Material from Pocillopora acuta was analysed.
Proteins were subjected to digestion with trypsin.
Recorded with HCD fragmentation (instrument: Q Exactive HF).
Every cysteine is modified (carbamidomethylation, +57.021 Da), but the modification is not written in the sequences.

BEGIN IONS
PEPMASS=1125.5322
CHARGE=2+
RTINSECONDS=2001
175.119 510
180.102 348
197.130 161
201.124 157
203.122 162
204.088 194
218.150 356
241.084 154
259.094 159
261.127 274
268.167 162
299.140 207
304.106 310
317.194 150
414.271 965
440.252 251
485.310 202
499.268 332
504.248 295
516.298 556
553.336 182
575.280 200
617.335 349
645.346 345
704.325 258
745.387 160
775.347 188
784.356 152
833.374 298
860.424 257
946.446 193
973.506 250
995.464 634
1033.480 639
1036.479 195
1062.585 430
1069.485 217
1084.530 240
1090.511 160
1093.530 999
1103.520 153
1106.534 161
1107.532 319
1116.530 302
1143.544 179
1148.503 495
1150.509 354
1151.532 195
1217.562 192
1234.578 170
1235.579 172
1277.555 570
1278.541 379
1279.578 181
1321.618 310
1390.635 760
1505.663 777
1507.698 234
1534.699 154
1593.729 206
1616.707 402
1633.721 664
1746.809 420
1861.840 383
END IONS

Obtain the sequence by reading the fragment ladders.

The neutral mass of the precursor (m/z 1125.5322, 2+) is 2249.050 Da.

In the y series, reading runs from the C-terminus and begins at water plus a proton (19.018):
y1 175.119: +156.101 = R
y3 317.194: +142.075 = a mass that would fit A + A
y5 575.280: +258.086 = a mass that would fit E + E
y6 704.325: +129.045 = E
y7 833.374: +129.049 = E
y8 946.446: +113.072 = L/I
y9 1033.480: +87.034 = S
y10 1148.503: +115.023 = D
y11 1277.555: +129.052 = E
y12 1390.635: +113.080 = L/I
y13 1505.663: +115.028 = D
y14 1633.721: +128.058 = Q
y15 1746.809: +113.088 = L/I
y16 1861.840: +115.031 = D
Between the last y ion and the whole peptide (MH+): 388.22 = an unassigned stretch

b series, read from the N-terminus, beginning at a proton (1.007):
b2 261.127: +260.120 = a mass that would fit L/I + M(+15.99), or P + Y
b4 504.248: +243.121 = a mass that would fit D + K, or R + S
b5 617.335: +113.087 = L/I
b6 745.387: +128.052 = Q
b7 860.424: +115.037 = D
b8 973.506: +113.082 = L/I
b10 1217.562: +244.056 = a mass that would fit D + E

Given the precursor mass, the b ion at 261.127 and the y ion at 1861.840 break bonds that are 128.10 apart: K

Result: <gap 260.120>KDLQDLEDSLEE<gap 258.086><gap 142.075>R, incomplete where a mass is shown. L = Leu or Ile.

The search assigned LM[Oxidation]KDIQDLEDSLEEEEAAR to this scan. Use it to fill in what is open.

260.120: LM[Oxidation], 260.119 by calculation
258.086: EE, 258.085 by calculation
142.075: AA, 142.074 by calculation
The whole peptide comes to 2249.037 Da, against 2249.050 measured.

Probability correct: 90%
Peak assignments: 175.119 y1 +R, 317.194 y3 +AA, 575.280 y5 +EE, 704.325 y6 +E, 833.374 y7 +E, 946.446 y8 +L, 1033.480 y9 +S, 1148.503 y10 +D, 1277.555 y11 +E, 1390.635 y12 +L, 1505.663 y13 +D, 1633.721 y14 +Q, 1746.809 y15 +I, 1861.840 y16 +D, 995.464 y17++ +K, 261.127 b2 +LM[Oxidation], 504.248 b4 +KD, 617.335 b5 +I, 745.387 b6 +Q, 860.424 b7 +D, 973.506 b8 +L, 1217.562 b10 +ED, 1616.707 y14-NH3, 197.130 b2-CH4SO, 440.252 b4-CH4SO, 553.336 b5-CH4SO, 1084.530 b9-H2O, 1093.530 precursor-CH4SO++, 1116.530 precursor-H2O++, 201.124 int SL, 241.084 int EE-H2O, 259.094 int EE